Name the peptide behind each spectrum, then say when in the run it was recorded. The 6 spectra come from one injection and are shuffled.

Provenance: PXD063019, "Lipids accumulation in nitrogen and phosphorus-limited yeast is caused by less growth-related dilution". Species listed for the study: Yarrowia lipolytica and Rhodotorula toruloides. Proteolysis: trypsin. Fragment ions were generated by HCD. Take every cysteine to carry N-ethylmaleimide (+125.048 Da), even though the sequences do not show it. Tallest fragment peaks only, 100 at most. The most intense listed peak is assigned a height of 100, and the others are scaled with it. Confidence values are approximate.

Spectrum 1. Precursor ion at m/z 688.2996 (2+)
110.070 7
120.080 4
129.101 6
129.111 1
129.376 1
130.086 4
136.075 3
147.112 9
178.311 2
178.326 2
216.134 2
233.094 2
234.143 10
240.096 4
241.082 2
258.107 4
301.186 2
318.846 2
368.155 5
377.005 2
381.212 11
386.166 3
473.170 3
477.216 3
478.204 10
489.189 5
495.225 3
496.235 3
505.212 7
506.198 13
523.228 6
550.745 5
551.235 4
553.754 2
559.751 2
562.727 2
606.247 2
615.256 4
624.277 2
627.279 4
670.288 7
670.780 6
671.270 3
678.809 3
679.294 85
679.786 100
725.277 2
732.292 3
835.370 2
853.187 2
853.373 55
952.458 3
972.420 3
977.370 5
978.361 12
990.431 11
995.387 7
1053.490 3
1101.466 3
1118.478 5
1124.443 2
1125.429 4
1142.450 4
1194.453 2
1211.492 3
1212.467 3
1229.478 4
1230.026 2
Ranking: {"QEQHPEMDFSK": "99%"}
Peak annotations: immonium H at 110.07 | immonium F at 120.08 | y1-H2O at 129.10 | y1-NH3 at 130.09 | y1 at 147.11 | y2-H2O at 216.13 | y2 at 234.14 | b2-H2O at 240.10 | b2-NH3 at 241.08 | b2 at 258.11 | b3-H2O at 368.16 | y3 at 381.21 | b3 at 386.17 | internal-PEMD at 473.17 | b8-H2O++ at 489.19 | y4 at 496.24 | b4-H2O at 505.21 | b4-NH3 at 506.20 | b4 at 523.23 | y9-H2O++ at 550.75 | y9-NH3++ at 551.24 | y9++ at 559.75 | b9-H2O++ at 562.73 | b10-H2O++ at 606.25 | b10++ at 615.26 | y10++ at 624.28 | y5 at 627.28 | parent-H2O++ at 679.29 | parent-NH3++ at 679.79 | b6-NH3 at 732.29 | y7-H2O at 835.37 | y7 at 853.37 | y8-H2O at 972.42 | b8-H2O at 977.37 | b8-NH3 at 978.36 | y8 at 990.43 | b8 at 995.39 | y9-NH3 at 1101.47 | y9 at 1118.48 | b9-H2O at 1124.44 | b9-NH3 at 1125.43 | b9 at 1142.45 | b10-H2O at 1211.49 | b10-NH3 at 1212.47 | b10 at 1229.48
RT: 40.5 min

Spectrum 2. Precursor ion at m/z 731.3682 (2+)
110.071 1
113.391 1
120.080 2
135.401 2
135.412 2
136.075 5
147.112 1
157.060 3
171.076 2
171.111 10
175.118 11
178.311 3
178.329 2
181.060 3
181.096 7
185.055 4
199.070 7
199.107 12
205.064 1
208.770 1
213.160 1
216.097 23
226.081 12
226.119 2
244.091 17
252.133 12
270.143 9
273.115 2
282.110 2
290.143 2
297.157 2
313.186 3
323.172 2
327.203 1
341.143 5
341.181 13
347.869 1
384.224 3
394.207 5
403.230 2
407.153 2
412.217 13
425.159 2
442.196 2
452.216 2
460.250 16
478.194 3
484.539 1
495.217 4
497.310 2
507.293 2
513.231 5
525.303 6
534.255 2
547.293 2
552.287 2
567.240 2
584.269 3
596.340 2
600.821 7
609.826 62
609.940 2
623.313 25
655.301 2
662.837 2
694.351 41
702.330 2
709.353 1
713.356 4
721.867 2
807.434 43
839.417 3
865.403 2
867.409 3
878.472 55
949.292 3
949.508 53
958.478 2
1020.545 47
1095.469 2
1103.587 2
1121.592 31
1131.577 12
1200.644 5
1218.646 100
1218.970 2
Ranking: {"NEPTAAALAYGLDR": "99%"}
Peak annotations: immonium Y at 136.08 | internal-GL at 171.11 | y1 at 175.12 | internal-PT-H2O at 181.10 | internal-PT at 199.11 | a2 at 216.10 | b2-H2O at 226.08 | b2 at 244.09 | internal-PTA-H2O at 252.13 | internal-PTA at 270.14 | y2-NH3 at 273.12 | y2 at 290.14 | internal-AAAL at 327.20 | b3 at 341.14 | internal-PTAA at 341.18 | y3 at 403.23 | internal-PTAAA at 412.22 | b4-NH3 at 425.16 | b4 at 442.20 | y4 at 460.25 | b5-H2O at 495.22 | b5 at 513.23 | internal-PTAAAL at 525.30 | y11-H2O++ at 552.29 | b6-NH3 at 567.24 | b6 at 584.27 | y12-H2O++ at 600.82 | y12++ at 609.83 | y5 at 623.31 | b7 at 655.30 | y6 at 694.35 | y7 at 807.43 | b9 at 839.42 | y8 at 878.47 | y9 at 949.51 | y10 at 1020.55 | y11-H2O at 1103.59 | y11 at 1121.59 | y12-H2O at 1200.64 | y12 at 1218.65
RT: 68.0 min

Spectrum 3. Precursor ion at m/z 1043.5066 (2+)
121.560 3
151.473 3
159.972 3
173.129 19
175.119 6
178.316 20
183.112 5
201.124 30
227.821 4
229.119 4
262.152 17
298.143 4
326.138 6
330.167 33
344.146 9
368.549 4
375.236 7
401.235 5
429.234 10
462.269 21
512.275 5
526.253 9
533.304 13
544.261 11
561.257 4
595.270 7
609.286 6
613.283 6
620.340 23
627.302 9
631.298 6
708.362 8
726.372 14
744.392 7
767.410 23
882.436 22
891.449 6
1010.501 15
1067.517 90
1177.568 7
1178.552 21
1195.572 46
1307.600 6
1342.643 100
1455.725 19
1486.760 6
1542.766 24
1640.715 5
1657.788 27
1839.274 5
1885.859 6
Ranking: {"TVEVDSLFQGQDFSASISR": "99%"}
Peak annotations: a2 at 173.13 | y1 at 175.12 | b2-H2O at 183.11 | b2 at 201.12 | internal-VE at 229.12 | y2 at 262.15 | internal-EVD-H2O at 326.14 | b3 at 330.17 | internal-EVD at 344.15 | y3 at 375.24 | b4 at 429.23 | y4 at 462.27 | b5-H2O at 526.25 | y5 at 533.30 | b5 at 544.26 | b6-H2O at 613.28 | y6 at 620.34 | b6 at 631.30 | b7-H2O at 726.37 | y7 at 767.41 | y8 at 882.44 | b8 at 891.45 | y9 at 1010.50 | y10 at 1067.52 | y11-H2O at 1177.57 | y11-NH3 at 1178.55 | y11 at 1195.57 | y12 at 1342.64 | y13 at 1455.73 | y14 at 1542.77 | y15 at 1657.79
RT: 78.3 min

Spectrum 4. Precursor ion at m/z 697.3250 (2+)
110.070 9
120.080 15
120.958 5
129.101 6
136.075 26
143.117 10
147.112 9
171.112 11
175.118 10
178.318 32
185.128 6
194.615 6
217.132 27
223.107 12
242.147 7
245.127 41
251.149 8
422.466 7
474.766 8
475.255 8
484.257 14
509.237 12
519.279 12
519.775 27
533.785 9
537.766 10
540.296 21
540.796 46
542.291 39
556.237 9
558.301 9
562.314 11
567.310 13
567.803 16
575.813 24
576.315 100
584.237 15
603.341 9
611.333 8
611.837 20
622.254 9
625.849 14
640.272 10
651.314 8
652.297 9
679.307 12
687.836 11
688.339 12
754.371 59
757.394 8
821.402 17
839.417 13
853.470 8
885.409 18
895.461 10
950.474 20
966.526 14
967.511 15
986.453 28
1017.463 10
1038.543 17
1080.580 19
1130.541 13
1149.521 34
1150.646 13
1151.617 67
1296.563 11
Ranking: {"PFYTMPDPSNPK": "99%"}
Peak annotations: immonium F at 120.08 | y1-H2O at 129.10 | immonium Y at 136.08 | y1 at 147.11 | a2 at 217.13 | b2 at 245.13 | b4 at 509.24 | y5 at 542.29 | b5 at 640.27 | y7 at 754.37 | y8 at 885.41 | y9 at 986.45 | y10 at 1149.52
RT: 51.9 min

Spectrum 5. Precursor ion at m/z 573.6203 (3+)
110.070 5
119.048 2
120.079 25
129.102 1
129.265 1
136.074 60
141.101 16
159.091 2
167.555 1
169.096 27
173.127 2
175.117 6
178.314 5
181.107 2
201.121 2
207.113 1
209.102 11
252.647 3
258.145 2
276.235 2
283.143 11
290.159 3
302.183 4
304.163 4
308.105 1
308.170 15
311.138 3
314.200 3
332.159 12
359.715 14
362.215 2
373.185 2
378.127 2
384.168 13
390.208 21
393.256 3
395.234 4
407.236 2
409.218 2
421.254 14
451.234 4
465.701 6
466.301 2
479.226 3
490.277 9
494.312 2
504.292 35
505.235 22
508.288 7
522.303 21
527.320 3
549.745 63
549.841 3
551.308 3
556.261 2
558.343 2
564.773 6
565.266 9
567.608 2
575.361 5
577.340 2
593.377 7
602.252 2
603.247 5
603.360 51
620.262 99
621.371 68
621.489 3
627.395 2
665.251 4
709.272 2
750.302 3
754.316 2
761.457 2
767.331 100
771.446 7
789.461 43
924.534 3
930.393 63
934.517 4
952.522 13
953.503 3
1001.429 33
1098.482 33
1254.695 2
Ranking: {"HAVITVPAYFN[Deamidated]DSQR": "99%"}
Peak annotations: immonium H at 110.07 | immonium F at 120.08 | immonium Y at 136.07 | internal-PA-CO at 141.10 | internal-PA at 169.10 | internal-TV-CO at 173.13 | y1 at 175.12 | a2 at 181.11 | internal-TV at 201.12 | b2 at 209.10 | b5-H2O++ at 252.65 | internal-YF-CO at 283.14 | b3-H2O at 290.16 | b6-H2O++ at 302.18 | b3 at 308.17 | internal-YF at 311.14 | internal-PAY at 332.16 | b7++ at 359.72 | y3-NH3 at 373.19 | internal-FN[Deamidated]D at 378.13 | y6++ at 384.17 | y3 at 390.21 | b8++ at 395.23 | b4 at 421.25 | y7++ at 465.70 | internal-PAYF at 479.23 | b5-H2O at 504.29 | y4 at 505.24 | b5 at 522.30 | y9++ at 549.75 | a6 at 593.38 | y5-H2O at 602.25 | b6-H2O at 603.36 | y5 at 620.26 | b6 at 621.37 | y6-NH3 at 750.30 | y6 at 767.33 | b8-H2O at 771.45 | b8 at 789.46 | a9 at 924.53 | y7 at 930.39 | b9-H2O at 934.52 | b9 at 952.52 | y8 at 1001.43 | y9 at 1098.48
RT: 60.9 min

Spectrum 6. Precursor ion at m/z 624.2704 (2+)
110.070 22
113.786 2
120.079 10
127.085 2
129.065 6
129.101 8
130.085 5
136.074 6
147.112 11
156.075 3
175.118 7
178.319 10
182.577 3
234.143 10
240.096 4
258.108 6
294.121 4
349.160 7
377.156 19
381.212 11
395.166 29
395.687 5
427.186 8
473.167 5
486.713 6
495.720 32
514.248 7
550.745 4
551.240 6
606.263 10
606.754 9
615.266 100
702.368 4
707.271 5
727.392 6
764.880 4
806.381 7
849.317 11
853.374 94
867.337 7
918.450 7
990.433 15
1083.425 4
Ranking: {"EQHPEMDFSK": "99%"}
Peak annotations: immonium H at 110.07 | immonium F at 120.08 | y1-H2O at 129.10 | y1-NH3 at 130.09 | y1 at 147.11 | y2 at 234.14 | b2-H2O at 240.10 | b2 at 258.11 | b3-H2O at 377.16 | y3 at 381.21 | b3 at 395.17 | y7++ at 427.19 | internal-PEMD at 473.17 | y8-H2O++ at 486.71 | y8++ at 495.72 | y9-H2O++ at 550.75 | y9-NH3++ at 551.24 | parent-H2O++ at 615.27 | internal-PEMDFS at 707.27 | b7-H2O at 849.32 | y7 at 853.37 | y8 at 990.43 | b9-H2O at 1083.43
RT: 40.5 min